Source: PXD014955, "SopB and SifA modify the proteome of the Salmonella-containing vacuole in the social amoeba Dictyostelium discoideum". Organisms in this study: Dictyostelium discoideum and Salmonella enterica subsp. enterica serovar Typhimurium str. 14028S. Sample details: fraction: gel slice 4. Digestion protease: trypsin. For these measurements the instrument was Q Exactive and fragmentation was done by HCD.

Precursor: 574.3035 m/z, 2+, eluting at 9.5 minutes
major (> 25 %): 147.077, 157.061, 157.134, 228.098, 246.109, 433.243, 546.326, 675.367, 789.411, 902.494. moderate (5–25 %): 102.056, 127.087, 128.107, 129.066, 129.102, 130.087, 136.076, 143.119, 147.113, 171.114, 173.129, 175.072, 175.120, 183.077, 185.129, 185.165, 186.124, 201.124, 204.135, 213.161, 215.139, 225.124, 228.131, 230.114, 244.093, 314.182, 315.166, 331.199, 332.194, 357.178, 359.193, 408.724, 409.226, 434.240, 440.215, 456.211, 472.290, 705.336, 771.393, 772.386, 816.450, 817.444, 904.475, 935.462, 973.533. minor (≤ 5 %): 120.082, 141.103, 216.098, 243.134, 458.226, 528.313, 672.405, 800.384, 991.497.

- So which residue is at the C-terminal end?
  K, lysine.

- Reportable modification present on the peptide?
  No modification to report.

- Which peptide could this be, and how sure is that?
  SSAINELTQGK
Confidence: very strong
Next best: none

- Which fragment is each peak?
  102.056 immonium E, 129.102 y1-H2O, 130.087 y1-NH3, 147.077 a2, 147.113 y1, 157.061 b2-H2O, 157.134 internal-AI-CO, 175.072 b2, 185.129 internal-AI, 186.124 y2-H2O, 204.135 y2, 215.139 internal-LT, 216.098 internal-NE-CO, 225.124 internal-EL-H2O, 228.098 b3-H2O, 230.114 internal-TQ, 243.134 internal-EL, 244.093 internal-NE, 246.109 b3, 314.182 y3-H2O, 315.166 y3-NH3, 331.199 a4, 332.194 y3, 357.178 internal-INE, 359.193 b4, 433.243 y4, 456.211 b5-NH3, 458.226 internal-NELT, 528.313 y5-H2O, 546.326 y5, 675.367 y6, 772.386 y7-NH3, 789.411 y7, 902.494 y8, 973.533 y9

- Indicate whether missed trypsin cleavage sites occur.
  None.